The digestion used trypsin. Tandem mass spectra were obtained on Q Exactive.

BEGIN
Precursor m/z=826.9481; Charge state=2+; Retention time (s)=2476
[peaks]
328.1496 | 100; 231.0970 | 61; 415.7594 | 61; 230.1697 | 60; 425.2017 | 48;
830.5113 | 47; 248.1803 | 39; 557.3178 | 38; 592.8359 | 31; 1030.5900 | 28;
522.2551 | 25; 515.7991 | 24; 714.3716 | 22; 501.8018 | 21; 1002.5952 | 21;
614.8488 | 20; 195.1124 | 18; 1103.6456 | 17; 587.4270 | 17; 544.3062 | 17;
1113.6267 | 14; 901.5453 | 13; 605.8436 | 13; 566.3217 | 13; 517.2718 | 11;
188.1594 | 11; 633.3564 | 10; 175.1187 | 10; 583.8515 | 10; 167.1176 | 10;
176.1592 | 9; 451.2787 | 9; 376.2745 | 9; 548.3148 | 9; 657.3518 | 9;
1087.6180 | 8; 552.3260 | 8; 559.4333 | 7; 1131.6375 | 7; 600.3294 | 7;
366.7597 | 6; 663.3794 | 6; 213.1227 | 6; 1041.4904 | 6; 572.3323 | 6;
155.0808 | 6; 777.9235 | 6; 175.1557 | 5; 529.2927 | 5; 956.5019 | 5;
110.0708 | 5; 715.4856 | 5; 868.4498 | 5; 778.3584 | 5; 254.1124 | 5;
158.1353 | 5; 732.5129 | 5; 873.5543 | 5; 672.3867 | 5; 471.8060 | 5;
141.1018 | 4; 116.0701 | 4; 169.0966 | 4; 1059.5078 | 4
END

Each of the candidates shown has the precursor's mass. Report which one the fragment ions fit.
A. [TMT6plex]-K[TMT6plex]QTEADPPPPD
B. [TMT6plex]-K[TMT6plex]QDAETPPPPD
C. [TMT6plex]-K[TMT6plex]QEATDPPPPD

Answer: B
How many b and y ions match? 10 for A, 14 for B and 10 for C.

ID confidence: 99%
Peak labels:
167.12: int PP-CO
195.11: int PP
230.17: cleaved tag
231.10: y2
328.15: y3
425.20: y4
515.80: b5++
522.26: y5
557.32: b6-H2O++
559.43: a1
566.32: b6++
587.43: b1
605.84: b7-H2O++
614.85: b7++
663.38: b8++
715.49: b2
830.51: b3
873.55: a4
901.55: b4
1002.60: a5
1030.59: b5
1103.65: a6
1113.63: b6-H2O
1131.64: b6